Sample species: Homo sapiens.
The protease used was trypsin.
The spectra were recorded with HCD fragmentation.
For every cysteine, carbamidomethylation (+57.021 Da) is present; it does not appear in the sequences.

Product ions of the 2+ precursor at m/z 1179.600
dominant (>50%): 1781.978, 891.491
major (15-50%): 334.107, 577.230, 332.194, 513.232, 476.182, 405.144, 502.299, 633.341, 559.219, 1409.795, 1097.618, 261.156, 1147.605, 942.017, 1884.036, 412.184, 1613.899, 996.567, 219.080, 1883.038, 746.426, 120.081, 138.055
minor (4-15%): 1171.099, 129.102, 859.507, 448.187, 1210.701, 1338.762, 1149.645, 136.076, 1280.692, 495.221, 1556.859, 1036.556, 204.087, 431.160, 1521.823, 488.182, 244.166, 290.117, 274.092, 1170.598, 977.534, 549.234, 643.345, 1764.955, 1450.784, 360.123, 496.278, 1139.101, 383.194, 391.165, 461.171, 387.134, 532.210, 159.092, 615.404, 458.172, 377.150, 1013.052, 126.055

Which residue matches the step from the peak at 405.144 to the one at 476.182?
The interval measures 71.038 and matches alanine (A), residue mass 71.037.

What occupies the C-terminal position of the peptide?
Lysine, i.e. K.

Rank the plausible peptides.
GEM[+15.9949]AATPAGFAQLTHLLMGLAGGK
How sure: almost certain, 99%

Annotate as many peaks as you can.
120.081: immonium F, 129.102: y1-H2O, 219.080: int M[+15.9949]A, 261.156: y3, 290.117: int M[+15.9949]AA, 332.194: y4, 334.107: b3, 377.150: a4, 387.134: b4-H2O, 391.165: int M[+15.9949]AAT, 405.144: b4, 412.184: b5-CH4SO, 448.187: a5, 458.172: b5-H2O, 476.182: b5, 502.299: y6, 513.232: b6-CH4SO, 549.234: a6, 559.219: b6-H2O, 577.230: b6, 633.341: y7, 746.426: y8, 859.507: y9, 891.491: y18^2, 942.017: y19^2, 977.534: y20^2, 996.567: y10, 1013.052: y21^2, 1097.618: y11, 1147.605: parent-CH4SO^2, 1170.598: parent-H2O^2, 1171.099: parent-NH3^2, 1210.701: y12, 1338.762: y13, 1409.795: y14, 1556.859: y15, 1613.899: y16, 1764.955: y18-NH3, 1781.978: y18, 1883.038: y19, 1884.036: y19 isotope

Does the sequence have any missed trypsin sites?
Zero.

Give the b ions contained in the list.
b3, b4, b5 and b6.

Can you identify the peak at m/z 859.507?
m/z: 859.507 | Ion: y9 | Description: the last 9 residues (LLMGLAGGK), charge 1+